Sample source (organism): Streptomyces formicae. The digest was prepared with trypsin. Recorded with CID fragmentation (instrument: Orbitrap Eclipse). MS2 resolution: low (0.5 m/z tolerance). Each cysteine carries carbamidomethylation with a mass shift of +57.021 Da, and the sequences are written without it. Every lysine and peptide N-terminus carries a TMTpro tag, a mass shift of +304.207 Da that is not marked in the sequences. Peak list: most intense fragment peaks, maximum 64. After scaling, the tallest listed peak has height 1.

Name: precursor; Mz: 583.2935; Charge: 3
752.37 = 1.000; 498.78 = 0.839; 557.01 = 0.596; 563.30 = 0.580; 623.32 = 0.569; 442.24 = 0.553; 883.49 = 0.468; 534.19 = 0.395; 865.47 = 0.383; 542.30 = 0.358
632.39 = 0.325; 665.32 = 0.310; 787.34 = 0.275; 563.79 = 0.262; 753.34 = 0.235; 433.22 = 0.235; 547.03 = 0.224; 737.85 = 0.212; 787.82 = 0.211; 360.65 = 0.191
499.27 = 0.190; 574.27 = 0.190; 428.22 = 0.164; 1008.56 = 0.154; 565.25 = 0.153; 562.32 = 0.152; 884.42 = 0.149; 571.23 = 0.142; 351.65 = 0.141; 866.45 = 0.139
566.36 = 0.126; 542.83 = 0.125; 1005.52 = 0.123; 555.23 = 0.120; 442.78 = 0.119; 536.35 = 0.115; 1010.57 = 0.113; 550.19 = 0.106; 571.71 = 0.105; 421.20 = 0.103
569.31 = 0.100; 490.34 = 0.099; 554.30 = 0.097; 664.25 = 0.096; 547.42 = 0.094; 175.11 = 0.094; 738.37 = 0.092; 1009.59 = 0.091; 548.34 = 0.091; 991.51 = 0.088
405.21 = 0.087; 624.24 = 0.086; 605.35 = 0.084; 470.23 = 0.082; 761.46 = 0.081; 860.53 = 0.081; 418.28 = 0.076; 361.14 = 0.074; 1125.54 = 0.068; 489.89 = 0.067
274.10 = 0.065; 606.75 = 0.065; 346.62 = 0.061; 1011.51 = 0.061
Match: ACSPYLSDEFVR, very high
Formula: C71[13C]7H119N17[15N]2O24S | Monoisotopic mass: 1746.8572 Da | Error: +0.9 ppm | Matched intensity: 57% | Precursor neutral mass: 1746.859 Da | Stretches of unproven order: A1-C2, P4-Y5
Annotation:
752.37 = 1.000 = y6; 498.78 = 0.839 = b6++; 557.01 = 0.596 = ?; 563.30 = 0.580 = y9++; 623.32 = 0.569 = b3; 442.24 = 0.553 = b5++; 883.49 = 0.468 = b5; 534.19 = 0.395 = ?; 865.47 = 0.383 = y7; 542.30 = 0.358 = b7++
632.39 = 0.325 = ?; 665.32 = 0.310 = y5; 787.34 = 0.275 = b11++; 563.79 = 0.262 = ?; 753.34 = 0.235 = y6 isotope; 433.22 = 0.235 = y7++; 547.03 = 0.224 = ?; 737.85 = 0.212 = b10++; 787.82 = 0.211 = ?; 360.65 = 0.191 = ?
499.27 = 0.190 = ?; 574.27 = 0.190 = ?; 428.22 = 0.164 = ?; 1008.56 = 0.154 = ?; 565.25 = 0.153 = ?; 562.32 = 0.152 = ?; 884.42 = 0.149 = b5 isotope; 571.23 = 0.142 = ?; 351.65 = 0.141 = ?; 866.45 = 0.139 = y7 isotope
566.36 = 0.126 = ?; 542.83 = 0.125 = ?; 1005.52 = 0.123 = ?; 555.23 = 0.120 = ?; 442.78 = 0.119 = ?; 536.35 = 0.115 = b2; 1010.57 = 0.113 = ?; 550.19 = 0.106 = y4; 571.71 = 0.105 = ?; 421.20 = 0.103 = y3
569.31 = 0.100 = ?; 490.34 = 0.099 = ?; 554.30 = 0.097 = y9-H2O++; 664.25 = 0.096 = b9++; 547.42 = 0.094 = ?; 175.11 = 0.094 = y1; 738.37 = 0.092 = ?; 1009.59 = 0.091 = ?; 548.34 = 0.091 = ?; 991.51 = 0.088 = ?
405.21 = 0.087 = ?; 624.24 = 0.086 = b3 isotope; 605.35 = 0.084 = b3-H2O; 470.23 = 0.082 = ?; 761.46 = 0.081 = ?; 860.53 = 0.081 = ?; 418.28 = 0.076 = ?; 361.14 = 0.074 = ?; 1125.54 = 0.068 = y9; 489.89 = 0.067 = b6-H2O++
274.10 = 0.065 = y2; 606.75 = 0.065 = y10++; 346.62 = 0.061 = ?; 1011.51 = 0.061 = ?